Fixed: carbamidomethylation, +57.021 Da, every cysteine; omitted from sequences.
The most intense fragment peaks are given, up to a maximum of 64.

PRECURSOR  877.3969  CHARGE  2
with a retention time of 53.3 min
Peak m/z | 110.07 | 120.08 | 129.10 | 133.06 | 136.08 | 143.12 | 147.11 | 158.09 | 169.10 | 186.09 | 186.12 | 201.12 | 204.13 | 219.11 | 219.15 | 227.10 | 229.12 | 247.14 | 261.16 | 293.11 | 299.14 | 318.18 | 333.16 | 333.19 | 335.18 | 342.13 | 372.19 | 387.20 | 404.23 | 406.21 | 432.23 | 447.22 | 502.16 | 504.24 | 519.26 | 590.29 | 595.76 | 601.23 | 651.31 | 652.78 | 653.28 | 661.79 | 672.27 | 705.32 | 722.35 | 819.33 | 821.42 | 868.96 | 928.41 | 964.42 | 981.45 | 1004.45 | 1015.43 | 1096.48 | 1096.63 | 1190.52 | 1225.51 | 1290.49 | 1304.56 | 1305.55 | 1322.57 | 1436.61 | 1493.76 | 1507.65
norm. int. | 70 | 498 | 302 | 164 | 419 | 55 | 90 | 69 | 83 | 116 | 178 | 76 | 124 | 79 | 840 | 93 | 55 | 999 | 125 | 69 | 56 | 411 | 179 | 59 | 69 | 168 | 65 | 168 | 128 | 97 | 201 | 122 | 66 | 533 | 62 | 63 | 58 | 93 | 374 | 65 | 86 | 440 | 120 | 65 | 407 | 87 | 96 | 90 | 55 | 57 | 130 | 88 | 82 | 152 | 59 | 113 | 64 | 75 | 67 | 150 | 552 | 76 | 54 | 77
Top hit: VFANPEDCVAFGKGEN
Probability: 99%
Modifications: only the fixed ones | Calculated monoisotopic mass: 1752.7777 Da | Bonds covered: 12 of 15 | Protein: Microsomal glutathione S-transferase 1 (MGST1, P10620) | Species: Homo sapiens | Observed mass: 1752.779 Da | Order not fixed by the main ion series: V1-F2, K13-E15
Annotated peaks: y1 (133.06), y4 (447.22), y5 (504.24), y6 (651.31), y7 (722.35), y8 (821.42), y9 (981.45), y10 (1096.48), y11 (1225.51), y12 (1322.57), y12(2+) (661.79), y13 (1436.61), y14 (1507.65), b2 (247.14), b3 (318.18), b4 (432.23), y7-NH3 (705.32), y9-NH3 (964.42), y12-H2O (1304.56), y12-NH3 (1305.55), y12-H2O(2+) (652.78), y12-NH3(2+) (653.28), a2 (219.15), a4 (404.23), internal AN-CO (158.09), internal AN (186.09), internal GK (186.12), internal FA (219.11), internal PE (227.10), internal FAN (333.16), internal FGK (333.19), internal PED (342.13), internal GKGE (372.19), internal PEDC (502.16), internal PEDCV (601.23), internal PEDCVA (672.27), F immonium (120.08)

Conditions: Sample origin: Homo sapiens. Fragmentation = HCD.